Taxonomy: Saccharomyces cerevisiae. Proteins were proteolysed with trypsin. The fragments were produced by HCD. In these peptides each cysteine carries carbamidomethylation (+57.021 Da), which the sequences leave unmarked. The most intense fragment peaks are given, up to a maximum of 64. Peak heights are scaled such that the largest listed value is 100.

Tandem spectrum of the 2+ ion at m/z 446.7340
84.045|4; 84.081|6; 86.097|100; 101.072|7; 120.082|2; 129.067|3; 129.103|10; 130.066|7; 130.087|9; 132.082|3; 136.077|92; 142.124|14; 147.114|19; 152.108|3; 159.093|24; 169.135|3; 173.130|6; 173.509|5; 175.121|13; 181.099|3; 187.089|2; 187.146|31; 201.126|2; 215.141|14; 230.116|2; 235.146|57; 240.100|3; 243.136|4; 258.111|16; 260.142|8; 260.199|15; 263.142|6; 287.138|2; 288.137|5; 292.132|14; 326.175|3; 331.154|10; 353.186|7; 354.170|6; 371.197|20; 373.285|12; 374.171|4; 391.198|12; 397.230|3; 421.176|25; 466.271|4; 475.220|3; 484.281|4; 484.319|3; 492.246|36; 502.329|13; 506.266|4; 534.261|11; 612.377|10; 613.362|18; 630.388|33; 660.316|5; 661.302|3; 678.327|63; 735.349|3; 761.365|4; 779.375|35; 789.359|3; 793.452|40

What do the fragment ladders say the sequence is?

From precursor m/z 446.7340 and charge 2+, the neutral mass comes to 891.453 Da.

y series, read from the C-terminus, beginning at water plus a proton (19.018):
y1 175.121: +156.103 = R
y3 391.198: +216.077 = a gap that could be D + T, or E + S
y4 492.246: +101.048 = T
y5 678.327: +186.081 = W
y6 779.375: +101.048 = T
Step from the final y ion to the whole peptide (MH+): 113.09 = L/I

From these steps alone: LTWT[gap 216.077]R. Each L may be isoleucine.

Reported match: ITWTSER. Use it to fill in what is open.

The gap of 216.077 is SE, calculated 216.075.
Whole peptide: calculated 891.445 Da, measured 891.453.

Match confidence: 99%
Fragment assignments: 84.045 immonium E-H2O; 86.097 immonium L/I; 159.093 immonium W; 175.121 y1; 187.146 a2; 215.141 b2; 287.138 y2-NH3; 331.154 y5-NH3^2; 374.171 y3-NH3; 391.198 y3; 475.220 y4-NH3; 492.246 y4; 660.316 y5-H2O; 661.302 y5-NH3; 678.327 y5; 761.365 y6-H2O; 779.375 y6
Probably mixed in: VYQEIIK, charge 2, m/z 446.76; its peaks: 147.114 y1; 260.199 y2; 263.142 b2; 373.285 y3; 502.329 y4; 630.388 y5; 793.452 y6